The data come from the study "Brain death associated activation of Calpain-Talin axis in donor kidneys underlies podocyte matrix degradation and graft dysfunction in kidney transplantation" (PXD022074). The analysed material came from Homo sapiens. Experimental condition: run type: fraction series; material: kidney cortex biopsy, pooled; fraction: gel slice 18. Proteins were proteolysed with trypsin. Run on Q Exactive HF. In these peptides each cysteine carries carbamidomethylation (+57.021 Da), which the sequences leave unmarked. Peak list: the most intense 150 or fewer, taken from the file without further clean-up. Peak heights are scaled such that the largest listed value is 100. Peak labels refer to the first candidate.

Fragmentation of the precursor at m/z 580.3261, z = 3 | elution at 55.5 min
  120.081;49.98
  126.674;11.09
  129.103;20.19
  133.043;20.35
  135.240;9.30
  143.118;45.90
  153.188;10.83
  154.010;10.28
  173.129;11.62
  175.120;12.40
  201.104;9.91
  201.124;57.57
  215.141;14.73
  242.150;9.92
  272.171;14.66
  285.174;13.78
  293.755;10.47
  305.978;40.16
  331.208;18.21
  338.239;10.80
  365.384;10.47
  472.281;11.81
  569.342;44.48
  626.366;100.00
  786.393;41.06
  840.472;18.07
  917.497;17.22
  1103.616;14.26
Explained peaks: 175.120: y1 +R; 272.171: y2 +P; 472.281: y4 +SI; 569.342: y5 +P; 285.174: y5++; 626.366: y6 +G; 786.393: y7 +C; 840.472: b8; 133.043: imm C(cam)
Suggested sequence: KVGILDVDLCGPSIPR
Confidence in the match: 0.90
Theoretical neutral mass: 1737.9447 Da | Precursor mass error: +6.7 ppm | Matched intensity: 42% | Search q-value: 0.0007 | Species: Homo sapiens | Precursor neutral mass: 1737.956 Da | Residues the ladder does not order: K1-D8, S13-I14